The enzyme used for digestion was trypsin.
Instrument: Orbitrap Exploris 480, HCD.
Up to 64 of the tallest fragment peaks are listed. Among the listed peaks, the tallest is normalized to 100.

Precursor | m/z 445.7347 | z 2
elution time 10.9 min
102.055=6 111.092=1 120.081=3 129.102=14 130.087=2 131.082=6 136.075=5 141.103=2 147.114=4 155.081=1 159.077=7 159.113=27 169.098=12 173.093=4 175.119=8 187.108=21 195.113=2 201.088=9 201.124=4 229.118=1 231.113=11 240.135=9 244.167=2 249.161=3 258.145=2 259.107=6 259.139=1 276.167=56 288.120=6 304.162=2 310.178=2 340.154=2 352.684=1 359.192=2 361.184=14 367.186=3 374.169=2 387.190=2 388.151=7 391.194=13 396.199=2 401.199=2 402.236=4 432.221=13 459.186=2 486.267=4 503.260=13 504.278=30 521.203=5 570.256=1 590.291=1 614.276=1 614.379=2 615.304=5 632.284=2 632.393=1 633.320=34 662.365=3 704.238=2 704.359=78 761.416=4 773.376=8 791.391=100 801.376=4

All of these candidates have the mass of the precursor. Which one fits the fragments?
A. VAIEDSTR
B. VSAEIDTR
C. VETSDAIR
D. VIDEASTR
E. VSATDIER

B (VSAEIDTR). Matched b and y ions: 5 for A, 13 for B, 4 for C, 5 for D and 10 for E.

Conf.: very strong, 99%
Ion assignments:
y7 791.391
y6 704.359
y2 276.167
y5 633.320
y4 504.278
a2 159.113
b2 187.108
y3 391.194
b2-H2O 169.098
b3-H2O 240.135
AE internal 201.088
y1 175.119
y7-H2O 773.376
SA internal 159.077
imm E 102.055
SAE internal 288.120
SA-CO internal 131.082
b6 615.304
ID-CO internal 201.124
AE-CO internal 173.093
y4-H2O 486.267
b3 258.145
b4 387.190
a4 359.192
y7^2 396.199
y3-NH3 374.169
ID internal 229.118
y6^2 352.684
y2-NH3 259.139